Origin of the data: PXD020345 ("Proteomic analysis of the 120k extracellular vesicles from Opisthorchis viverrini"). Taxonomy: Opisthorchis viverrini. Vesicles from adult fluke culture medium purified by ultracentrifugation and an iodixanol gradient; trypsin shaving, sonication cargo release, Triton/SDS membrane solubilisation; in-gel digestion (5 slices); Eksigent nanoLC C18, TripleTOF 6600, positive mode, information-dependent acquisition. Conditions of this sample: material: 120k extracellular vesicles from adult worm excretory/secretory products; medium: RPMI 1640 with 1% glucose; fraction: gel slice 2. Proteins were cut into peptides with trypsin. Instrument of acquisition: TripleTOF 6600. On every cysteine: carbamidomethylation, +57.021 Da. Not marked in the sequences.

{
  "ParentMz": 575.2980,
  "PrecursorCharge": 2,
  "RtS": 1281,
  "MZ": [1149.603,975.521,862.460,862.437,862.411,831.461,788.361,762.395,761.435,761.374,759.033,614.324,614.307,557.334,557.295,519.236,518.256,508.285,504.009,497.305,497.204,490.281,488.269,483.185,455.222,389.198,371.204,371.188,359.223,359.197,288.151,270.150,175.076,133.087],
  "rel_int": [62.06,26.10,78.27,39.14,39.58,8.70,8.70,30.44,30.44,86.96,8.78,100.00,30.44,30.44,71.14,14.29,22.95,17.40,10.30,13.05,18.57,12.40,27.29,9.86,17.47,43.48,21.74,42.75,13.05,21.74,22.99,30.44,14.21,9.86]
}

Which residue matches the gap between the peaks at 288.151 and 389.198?
Subtraction gives 101.047, which matches the residue mass of threonine (T) (101.048).

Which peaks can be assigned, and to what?
b3-H2O 270.150
b3 288.151
y3 359.197
b4-H2O 371.188
b4 389.198
y9++ 488.269
b5-H2O 518.256
y5 557.295
y6 614.324
y7 761.374
y8 862.437
y9 975.521

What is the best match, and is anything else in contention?
SSLTFGPTPSR (99%)

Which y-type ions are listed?
y3, y5, y6, y7, y8 and y9.